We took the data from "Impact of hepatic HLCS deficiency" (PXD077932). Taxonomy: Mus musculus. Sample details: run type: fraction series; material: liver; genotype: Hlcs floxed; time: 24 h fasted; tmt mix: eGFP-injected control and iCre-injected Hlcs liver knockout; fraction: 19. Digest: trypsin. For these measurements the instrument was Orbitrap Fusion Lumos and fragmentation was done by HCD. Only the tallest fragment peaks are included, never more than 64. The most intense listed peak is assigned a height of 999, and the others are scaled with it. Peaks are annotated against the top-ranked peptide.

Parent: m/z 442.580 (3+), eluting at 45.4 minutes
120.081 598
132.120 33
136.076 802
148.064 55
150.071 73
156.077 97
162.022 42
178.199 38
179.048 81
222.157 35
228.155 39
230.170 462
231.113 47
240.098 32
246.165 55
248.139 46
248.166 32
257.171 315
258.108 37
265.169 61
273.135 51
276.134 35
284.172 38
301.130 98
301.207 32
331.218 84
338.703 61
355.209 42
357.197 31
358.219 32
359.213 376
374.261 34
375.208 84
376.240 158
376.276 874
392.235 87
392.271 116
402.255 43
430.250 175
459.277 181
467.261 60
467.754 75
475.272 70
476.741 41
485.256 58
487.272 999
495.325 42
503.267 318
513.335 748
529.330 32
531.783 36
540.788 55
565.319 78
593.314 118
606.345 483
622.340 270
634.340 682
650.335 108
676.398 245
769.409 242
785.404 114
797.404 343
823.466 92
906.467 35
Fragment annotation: 376.276 [y1] | 513.335 [y2] | 257.171 [y2^2+] | 823.466 [y4] | 606.345 [y7^2+] | 503.267 [b4] | 495.325 [y2-18] | 467.754 [y5-17^2+] | 485.256 [b4-18] | 120.081 [F immonium] | 136.076 [Y immonium] | 230.170 [cleaved tag]
Likeliest peptide: NFIQYFHK[TMT6plex] 0.70; NFIQFYHK[TMT6plex] 0.20
These differ by one swap of neighbours.
Observed mass: 1324.718 Da